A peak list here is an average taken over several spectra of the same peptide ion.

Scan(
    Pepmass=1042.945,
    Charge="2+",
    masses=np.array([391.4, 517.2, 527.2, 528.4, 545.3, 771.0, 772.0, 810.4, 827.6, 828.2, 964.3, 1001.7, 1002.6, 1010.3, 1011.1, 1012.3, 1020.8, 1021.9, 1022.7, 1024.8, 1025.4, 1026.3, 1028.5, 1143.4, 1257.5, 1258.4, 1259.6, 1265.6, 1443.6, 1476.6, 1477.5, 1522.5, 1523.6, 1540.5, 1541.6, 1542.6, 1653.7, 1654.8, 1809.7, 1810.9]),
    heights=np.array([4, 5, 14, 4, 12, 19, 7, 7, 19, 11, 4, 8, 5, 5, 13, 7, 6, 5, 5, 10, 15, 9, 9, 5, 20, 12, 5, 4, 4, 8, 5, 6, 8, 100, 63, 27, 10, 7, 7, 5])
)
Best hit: GTC[Carbamidomethyl]ILPSVNDM[Oxidation]M[Oxidation]DDIDEK
Confidence: 99%
Formula: C83H137N21O35S3; Calculated monoisotopic mass: 2083.8748 Da; Backbone bonds with an ion: 7 of 17; Source protein: Flavin-containing monooxygenase 3 (Fmo3, Q9EQ76); Position in protein: 395-412; Taxon: Rattus norvegicus; Order not fixed by the main ion series: G1-I4, S7-V8, M11-D16, E17-K18
Fragment matches: {"y8": 1028.5, "y9": 1143.4, "y10": 1257.5, "y12": 1443.6, "y13": 1540.5, "y13 2+": 771.0, "y14": 1653.7, "y14 2+": 827.6, "b5": 545.3, "b16": 1809.7, "y8-H2O": 1010.3, "y13-H2O": 1522.5, "y13-NH3": 1523.6, "b5-H2O": 527.2, "b8-H2O": 810.4, "a5": 517.2, "y10 13C": 1258.4, "y13 13C": 1541.6, "y14 13C": 1654.8}

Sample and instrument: Origin (species): Rattus norvegicus. Fragmentation | CID. The fragment scans are low resolution (about ±0.5 m/z).